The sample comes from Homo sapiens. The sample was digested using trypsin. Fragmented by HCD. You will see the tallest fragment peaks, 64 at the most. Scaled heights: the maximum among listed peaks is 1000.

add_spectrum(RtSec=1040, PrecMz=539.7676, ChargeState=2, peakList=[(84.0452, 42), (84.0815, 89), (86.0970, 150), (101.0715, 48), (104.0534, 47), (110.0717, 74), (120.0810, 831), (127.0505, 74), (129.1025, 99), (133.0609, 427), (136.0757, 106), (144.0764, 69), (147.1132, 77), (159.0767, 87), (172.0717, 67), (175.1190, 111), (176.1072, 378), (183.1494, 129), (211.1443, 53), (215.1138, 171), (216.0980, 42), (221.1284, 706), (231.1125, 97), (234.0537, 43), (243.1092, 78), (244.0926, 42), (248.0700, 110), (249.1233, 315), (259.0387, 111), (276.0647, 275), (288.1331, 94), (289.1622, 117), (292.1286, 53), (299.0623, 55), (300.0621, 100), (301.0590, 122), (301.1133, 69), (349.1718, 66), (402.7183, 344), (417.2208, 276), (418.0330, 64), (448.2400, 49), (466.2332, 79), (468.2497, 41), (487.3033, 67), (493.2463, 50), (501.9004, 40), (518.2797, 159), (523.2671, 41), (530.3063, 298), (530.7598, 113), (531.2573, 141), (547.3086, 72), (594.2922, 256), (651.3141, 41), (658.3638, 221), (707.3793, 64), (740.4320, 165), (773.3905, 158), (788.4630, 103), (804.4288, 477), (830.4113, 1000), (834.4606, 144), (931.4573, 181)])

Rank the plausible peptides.
FTGN[+0.9840]QIQNR - secure

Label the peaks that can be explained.
| m/z | ion |
|---|---|
| 84.0452 | Q-NH3 immonium |
| 86.0970 | L/I immonium |
| 101.0715 | Q immonium |
| 120.0810 | F immonium |
| 159.0767 | int. TG |
| 175.1190 | y(1) |
| 215.1138 | int. QN-CO |
| 216.0980 | int. N[+0.9840]Q-CO |
| 221.1284 | a(2) |
| 231.1125 | b(2)-H2O |
| 243.1092 | int. QN |
| 244.0926 | int. N[+0.9840]Q |
| 249.1233 | b(2) |
| 288.1331 | b(3)-H2O |
| 289.1622 | y(2) |
| 301.1133 | int. GN[+0.9840]Q |
| 417.2208 | y(3) |
| 466.2332 | y(8)^2 |
| 530.3063 | y(4) |
| 530.7598 | precursor-H2O^2 |
| 531.2573 | precursor-NH3^2 |
| 658.3638 | y(5) |
| 773.3905 | y(6) |
| 830.4113 | y(7) |
| 931.4573 | y(8) |

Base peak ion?
Peak m/z 830.4113 -> y(7): the last 7 residues (GNQIQNR), charge 1+.